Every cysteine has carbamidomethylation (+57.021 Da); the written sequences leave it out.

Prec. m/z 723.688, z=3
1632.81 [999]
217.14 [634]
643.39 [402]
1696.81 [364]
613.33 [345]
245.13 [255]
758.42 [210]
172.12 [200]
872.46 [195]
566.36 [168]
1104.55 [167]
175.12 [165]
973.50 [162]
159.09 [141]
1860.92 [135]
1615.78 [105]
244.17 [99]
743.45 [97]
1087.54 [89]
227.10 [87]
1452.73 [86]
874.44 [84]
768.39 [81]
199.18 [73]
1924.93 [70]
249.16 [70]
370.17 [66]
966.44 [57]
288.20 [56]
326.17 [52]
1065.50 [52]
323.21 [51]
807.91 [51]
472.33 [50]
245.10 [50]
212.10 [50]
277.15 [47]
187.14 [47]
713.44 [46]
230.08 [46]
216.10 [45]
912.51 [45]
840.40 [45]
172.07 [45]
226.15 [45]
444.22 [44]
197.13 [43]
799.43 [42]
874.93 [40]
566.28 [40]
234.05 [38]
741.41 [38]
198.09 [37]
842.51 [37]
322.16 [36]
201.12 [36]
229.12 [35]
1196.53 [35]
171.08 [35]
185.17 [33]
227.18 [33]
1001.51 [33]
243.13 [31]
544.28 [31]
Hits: unassigned

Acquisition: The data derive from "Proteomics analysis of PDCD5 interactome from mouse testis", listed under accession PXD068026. The sample was obtained from Mus musculus. The study identifies proteins that interact with PDCD5 in mouse testis. PDCD5 was immunoprecipitated from wild type mouse testis and the co-purified proteins were identified by LC-MS/MS. PDCD5 immunoprecipitation from testis; SDS-PAGE, in-gel reduction, alkylation and trypsin digestion; C18 StageTip cleanup; nano-LC on 25 cm C18 column, 30 min gradient; Q Exactive Plus, HCD, data-dependent acquisition. Conditions of this sample: material: testis; genotype: wild type; extract: PDCD5 immunoprecipitate. enzyme=trypsin. Acquired on Q Exactive Plus. These are deconvoluted peaks, so an ion of higher charge, the precursor included, can appear at its 1+ m/z.